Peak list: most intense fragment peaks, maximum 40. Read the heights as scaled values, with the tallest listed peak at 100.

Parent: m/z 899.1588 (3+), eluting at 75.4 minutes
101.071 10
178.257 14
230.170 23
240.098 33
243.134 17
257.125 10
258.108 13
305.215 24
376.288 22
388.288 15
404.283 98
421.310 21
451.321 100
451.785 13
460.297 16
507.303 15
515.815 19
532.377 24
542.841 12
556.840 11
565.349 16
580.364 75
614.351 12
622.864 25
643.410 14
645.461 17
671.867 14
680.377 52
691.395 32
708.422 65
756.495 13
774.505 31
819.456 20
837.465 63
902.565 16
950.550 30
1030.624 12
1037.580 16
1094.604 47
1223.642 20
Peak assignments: 101.071 Imm-Q; 240.098 int(EQ-H2O); 243.134 int(LE); 257.125 int(QQ); 258.108 int(EQ); 305.215 tag ion; 451.321 y1; 451.785 b5^2; 507.303 b6-NH3^2; 515.815 b6^2; 532.377 b2; 556.840 b7-NH3^2; 565.349 b7^2; 580.364 y2; 614.351 b8-NH3^2; 622.864 b8^2; 645.461 b3; 671.867 b9-NH3^2; 680.377 b9^2; 691.395 y3-NH3; 708.422 y3; 756.495 b4-H2O; 774.505 b4; 819.456 y4-H2O; 837.465 y4; 902.565 b5; 950.550 y5; 1030.624 b6; 1037.580 y6; 1094.604 y7; 1223.642 y8
Matches: {"VK(+304.21)LEQQVDDLEGSLEQEK(+304.21)": "95%"}
Explained intensity: 79%
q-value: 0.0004
Residues whose order the peaks leave open: V1-K2

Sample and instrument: Origin (species): Mus musculus. Sample details: material: heart. The proteins underwent trypsin digestion. Acquisition details: instrument Orbitrap Fusion Lumos, fragmentation HCD.